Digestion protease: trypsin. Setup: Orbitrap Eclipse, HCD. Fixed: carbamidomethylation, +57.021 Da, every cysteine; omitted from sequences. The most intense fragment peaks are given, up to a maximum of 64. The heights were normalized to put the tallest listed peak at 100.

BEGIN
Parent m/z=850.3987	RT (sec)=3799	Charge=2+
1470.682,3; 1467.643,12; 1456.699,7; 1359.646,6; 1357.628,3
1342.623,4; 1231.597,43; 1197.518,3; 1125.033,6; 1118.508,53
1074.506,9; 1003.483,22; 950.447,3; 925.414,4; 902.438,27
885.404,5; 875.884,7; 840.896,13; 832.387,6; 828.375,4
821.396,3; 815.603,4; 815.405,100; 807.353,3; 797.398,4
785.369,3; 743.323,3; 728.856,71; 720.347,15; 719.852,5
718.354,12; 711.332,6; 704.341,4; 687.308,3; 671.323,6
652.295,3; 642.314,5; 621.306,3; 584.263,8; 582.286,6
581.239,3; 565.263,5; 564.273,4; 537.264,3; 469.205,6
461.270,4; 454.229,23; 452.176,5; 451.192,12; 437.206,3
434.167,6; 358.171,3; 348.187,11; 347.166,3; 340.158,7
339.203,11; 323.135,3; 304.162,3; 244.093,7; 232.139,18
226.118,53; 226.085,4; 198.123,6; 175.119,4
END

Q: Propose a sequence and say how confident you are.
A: ENPQLDTSPPCLGGSK
Confidence: 0.99
Other contenders: none

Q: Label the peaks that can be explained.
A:
y8 815.405
y14^2+ 728.856
internal-PQ 226.118
y11 1118.508
y12 1231.597
y9 902.438
internal-PQLD 454.229
y10 1003.483
y14-NH3^2+ 720.347
b4-H2O 451.192
y7 718.354
internal-PQL 339.203
y4 348.187
b2 244.093
internal-NPQ 340.158
y14 1456.699
b5 582.286
internal-PQ-CO 198.123
y13 1359.646
y13-H2O^2+ 671.323
b4 469.205
b5-NH3 565.263
y14-H2O^2+ 719.852
b4-NH3 452.176
b2-H2O 226.085
b5-H2O 564.273
y8-H2O 797.398
y5 461.270
y13-NH3 1342.623
b3-H2O 323.135
y6 621.306